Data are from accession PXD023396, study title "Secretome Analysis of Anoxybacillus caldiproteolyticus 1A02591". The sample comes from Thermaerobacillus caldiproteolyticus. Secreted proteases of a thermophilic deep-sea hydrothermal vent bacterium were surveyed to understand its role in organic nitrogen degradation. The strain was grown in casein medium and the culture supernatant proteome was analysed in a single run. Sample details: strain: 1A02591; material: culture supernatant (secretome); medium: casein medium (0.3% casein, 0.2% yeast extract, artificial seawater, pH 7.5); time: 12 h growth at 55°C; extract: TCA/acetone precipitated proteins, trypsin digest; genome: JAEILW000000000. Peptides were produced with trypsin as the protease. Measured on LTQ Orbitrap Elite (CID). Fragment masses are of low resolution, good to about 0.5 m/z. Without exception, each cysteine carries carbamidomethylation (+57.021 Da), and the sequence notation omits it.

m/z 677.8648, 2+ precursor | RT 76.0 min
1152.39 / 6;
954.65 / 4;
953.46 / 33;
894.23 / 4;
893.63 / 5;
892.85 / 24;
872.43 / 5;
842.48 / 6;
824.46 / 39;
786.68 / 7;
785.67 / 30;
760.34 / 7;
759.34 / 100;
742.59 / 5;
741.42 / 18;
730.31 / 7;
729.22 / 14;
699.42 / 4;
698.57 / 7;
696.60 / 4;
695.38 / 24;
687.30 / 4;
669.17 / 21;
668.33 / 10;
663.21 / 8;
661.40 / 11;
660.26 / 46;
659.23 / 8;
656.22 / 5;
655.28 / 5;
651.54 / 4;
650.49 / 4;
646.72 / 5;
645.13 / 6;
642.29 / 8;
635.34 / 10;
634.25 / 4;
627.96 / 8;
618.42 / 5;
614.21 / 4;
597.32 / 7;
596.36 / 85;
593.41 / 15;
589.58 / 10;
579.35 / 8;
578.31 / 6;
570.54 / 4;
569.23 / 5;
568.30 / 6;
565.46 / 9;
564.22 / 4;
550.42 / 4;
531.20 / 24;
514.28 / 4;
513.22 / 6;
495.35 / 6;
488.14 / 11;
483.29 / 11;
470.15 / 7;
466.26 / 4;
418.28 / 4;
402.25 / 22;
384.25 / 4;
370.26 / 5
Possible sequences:
* IQQLIVEEPANT: 99%
PTMs: none
Chemical formula: C59H99N15O21
Precursor mass error: +0.8 ppm
Bonds covered: 6 of 11
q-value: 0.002
Protein: Aspartate 1-decarboxylase (panD, A0A7W0BYJ9)
Residues: 114-125
Precursor neutral mass: 1353.715 Da
Termini: one end was not made by the enzyme
Annotated peaks:
| m/z | ion |
|---|---|
| 370.26 | b3+ |
| 384.25 | y4-H2O+ |
| 402.25 | y4+ |
| 466.26 | b4-NH3+ |
| 483.29 | b4+ |
| 513.22 | y5-H2O+ |
| 531.20 | y5+ |
| 568.30 | a5+ |
| 578.31 | b5-H2O+ |
| 579.35 | b5-NH3+ |
| 596.36 | b5+ |
| 597.32 | b5+ isotope |
| 642.29 | y6-H2O+ |
| 660.26 | y6+ |
| 661.40 | y6+ isotope |
| 669.17 | parent-H2O++ |
| 695.38 | b6+ |
| 741.42 | y7-H2O+ |
| 742.59 | y7-H2O+ isotope |
| 759.34 | y7+ |
| 760.34 | y7+ isotope |
| 824.46 | b7+ |
| 872.43 | y8+ |
| 953.46 | b8+ |
| 954.65 | b8+ isotope |